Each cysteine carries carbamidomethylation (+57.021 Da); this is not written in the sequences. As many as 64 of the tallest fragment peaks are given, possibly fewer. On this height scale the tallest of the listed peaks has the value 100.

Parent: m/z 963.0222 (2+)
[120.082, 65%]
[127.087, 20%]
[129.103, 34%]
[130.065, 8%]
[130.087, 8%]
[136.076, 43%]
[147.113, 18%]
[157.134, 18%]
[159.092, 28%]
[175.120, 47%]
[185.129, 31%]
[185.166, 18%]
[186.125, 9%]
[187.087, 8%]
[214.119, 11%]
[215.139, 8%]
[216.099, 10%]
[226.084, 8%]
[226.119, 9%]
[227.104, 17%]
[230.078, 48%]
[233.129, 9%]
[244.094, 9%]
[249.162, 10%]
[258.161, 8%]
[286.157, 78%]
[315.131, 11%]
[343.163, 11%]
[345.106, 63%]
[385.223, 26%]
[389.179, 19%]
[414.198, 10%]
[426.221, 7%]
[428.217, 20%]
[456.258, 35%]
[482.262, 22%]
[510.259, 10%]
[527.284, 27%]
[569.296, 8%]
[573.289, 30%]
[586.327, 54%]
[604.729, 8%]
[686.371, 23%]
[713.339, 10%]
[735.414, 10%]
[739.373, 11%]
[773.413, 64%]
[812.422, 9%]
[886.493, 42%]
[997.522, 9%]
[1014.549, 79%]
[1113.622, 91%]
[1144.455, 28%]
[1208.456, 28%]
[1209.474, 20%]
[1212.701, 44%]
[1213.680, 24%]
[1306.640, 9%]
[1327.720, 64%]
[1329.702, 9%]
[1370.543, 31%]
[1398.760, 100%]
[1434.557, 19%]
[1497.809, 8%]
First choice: LAENVADVVQLSIFNHR
Assignment confidence: 99%
Other contenders: none
Formula: C85H137N25O26
Calculated monoisotopic mass: 1924.0167 Da
Error: +6.8 ppm
Cleavages seen: 13 of 16
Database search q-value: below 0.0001
Measured neutral mass: 1924.030 Da
Residues whose order the peaks leave open: L1-A2, E3-N4, N15-H16
Peak labels: {"120.082": "F immonium", "157.134": "a2", "175.120": "y1", "185.129": "b2", "186.125": "internal NV-CO", "214.119": "internal NV", "216.099": "internal EN-CO", "226.084": "internal EN-H2O", "244.094": "internal EN", "315.131": "internal AEN", "343.163": "internal ENV", "414.198": "internal AENV", "426.221": "y3", "428.217": "b4", "510.259": "b5-NH3", "527.284": "b5", "573.289": "y4", "686.371": "y5", "713.339": "b7", "773.413": "y6", "812.422": "b8", "886.493": "y7", "997.522": "y8-NH3", "1014.549": "y8", "1113.622": "y9", "1212.701": "y10", "1327.720": "y11", "1398.760": "y12", "1497.809": "y13"}

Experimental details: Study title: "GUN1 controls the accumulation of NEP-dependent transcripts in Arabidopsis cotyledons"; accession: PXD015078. The sample derives from Arabidopsis thaliana. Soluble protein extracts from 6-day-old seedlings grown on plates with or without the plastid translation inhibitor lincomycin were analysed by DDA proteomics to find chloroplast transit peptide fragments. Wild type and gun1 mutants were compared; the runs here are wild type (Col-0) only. Sample details: strain: Col-0; genotype: wild type; material: seedlings (cotyledons); treatment: lincomycin; time: 6 days after sowing; extract: soluble protein fraction. Protease used: trypsin. Instrument of acquisition: Q Exactive.